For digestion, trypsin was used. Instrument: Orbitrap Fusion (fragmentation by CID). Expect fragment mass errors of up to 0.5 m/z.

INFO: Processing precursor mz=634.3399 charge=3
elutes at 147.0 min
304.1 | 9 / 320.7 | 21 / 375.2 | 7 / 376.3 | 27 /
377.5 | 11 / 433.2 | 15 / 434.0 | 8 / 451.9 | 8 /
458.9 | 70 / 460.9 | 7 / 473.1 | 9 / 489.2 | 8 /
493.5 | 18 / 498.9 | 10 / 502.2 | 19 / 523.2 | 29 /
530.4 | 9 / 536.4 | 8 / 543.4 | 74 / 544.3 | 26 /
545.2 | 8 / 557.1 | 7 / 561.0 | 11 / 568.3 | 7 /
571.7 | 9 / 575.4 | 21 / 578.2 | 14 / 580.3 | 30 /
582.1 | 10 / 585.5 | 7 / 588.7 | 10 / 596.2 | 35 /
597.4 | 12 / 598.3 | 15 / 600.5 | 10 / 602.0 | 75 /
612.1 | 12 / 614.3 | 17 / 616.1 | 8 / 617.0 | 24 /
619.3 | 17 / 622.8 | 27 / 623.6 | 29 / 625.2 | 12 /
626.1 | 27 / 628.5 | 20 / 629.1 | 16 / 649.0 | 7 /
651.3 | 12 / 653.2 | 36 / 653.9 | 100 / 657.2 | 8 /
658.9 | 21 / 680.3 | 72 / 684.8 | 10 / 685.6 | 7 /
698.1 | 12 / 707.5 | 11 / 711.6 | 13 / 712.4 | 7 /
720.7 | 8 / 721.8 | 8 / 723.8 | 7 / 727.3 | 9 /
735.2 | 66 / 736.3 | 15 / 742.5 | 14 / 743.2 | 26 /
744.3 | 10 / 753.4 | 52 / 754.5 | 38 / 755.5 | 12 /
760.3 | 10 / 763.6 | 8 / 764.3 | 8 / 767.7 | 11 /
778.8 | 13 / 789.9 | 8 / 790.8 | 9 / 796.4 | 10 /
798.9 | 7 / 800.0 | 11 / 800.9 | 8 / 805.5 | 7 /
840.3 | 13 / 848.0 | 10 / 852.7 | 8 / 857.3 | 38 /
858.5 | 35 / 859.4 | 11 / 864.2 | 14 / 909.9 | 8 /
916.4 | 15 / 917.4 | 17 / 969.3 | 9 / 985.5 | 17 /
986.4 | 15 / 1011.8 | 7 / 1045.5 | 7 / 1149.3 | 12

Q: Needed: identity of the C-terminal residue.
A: Arginine (R).

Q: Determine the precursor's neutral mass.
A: 1899.998 Da, the result of (m/z minus 1.00728) times 3.

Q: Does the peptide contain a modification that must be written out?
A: The answer is yes: a TMT 6/10/11-plex tag on the N-terminus.

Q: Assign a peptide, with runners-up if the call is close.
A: {"[+229.1629]-SLIPLYQNFYEER": "firm, 99%"}

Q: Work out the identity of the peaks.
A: 304.1 -> y2 | 433.2 -> y3 | 596.2 -> y4 | 743.2 -> y5 | 857.3 -> y6 | 680.3 -> y10++ | 543.4 -> b3 | 753.4 -> b5 | 916.4 -> b6 | 458.9 -> b6++ | 580.3 -> b8++ | 653.2 -> b9++ | 735.2 -> b10++ | 544.3 -> b3 isotope | 744.3 -> y5 isotope

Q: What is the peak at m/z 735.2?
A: m/z 735.2 represents b10++, namely the first 10 residues (SLIPLYQNFY), charge 2+.

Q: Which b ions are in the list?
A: b3, b5, b6, b8, b9 and b10.

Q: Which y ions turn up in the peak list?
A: y2, y3, y4, y5, y6 and y10.